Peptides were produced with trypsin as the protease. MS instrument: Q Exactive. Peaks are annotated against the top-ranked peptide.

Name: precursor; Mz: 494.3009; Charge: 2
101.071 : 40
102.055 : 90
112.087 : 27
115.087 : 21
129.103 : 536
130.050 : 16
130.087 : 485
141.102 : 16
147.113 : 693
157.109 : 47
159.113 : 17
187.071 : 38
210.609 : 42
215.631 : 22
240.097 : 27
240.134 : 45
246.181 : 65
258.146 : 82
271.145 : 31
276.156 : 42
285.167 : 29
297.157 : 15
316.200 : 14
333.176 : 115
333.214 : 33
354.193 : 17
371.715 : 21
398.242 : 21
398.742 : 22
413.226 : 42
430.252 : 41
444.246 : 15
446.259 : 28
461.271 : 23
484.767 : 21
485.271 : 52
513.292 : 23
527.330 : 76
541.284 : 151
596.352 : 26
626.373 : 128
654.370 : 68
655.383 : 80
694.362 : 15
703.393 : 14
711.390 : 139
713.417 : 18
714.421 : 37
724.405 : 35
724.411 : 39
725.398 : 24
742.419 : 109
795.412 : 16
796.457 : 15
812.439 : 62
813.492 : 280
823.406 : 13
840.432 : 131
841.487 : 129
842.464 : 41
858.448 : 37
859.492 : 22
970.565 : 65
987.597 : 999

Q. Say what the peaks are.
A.
- y1 +K, 147.11
- y2 +V, 246.18
- y3 +S, 333.21
- y4 +Q, 461.27
- y6 +IE, 703.39
- b4, 527.33
- b5 +Q, 655.38
- b6 +S, 742.42
- b6++, 371.72
- b7 +V, 841.49
- y1-H2O, 129.10
- y1-NH3, 130.09
- y4-NH3, 444.25
- y7-H2O, 813.49
- b6-H2O, 724.41
- b6-NH3, 725.40
- a6, 714.42
- precursor, 987.60
- Imm-Q, 101.07
- Imm-E, 102.06
- Imm-R-NH3, 112.09

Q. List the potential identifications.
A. RKIEQSVK - 99%

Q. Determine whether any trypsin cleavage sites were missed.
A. The count is 2, after R1 and K2.

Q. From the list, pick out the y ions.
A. y1, y2, y3, y4 and y6.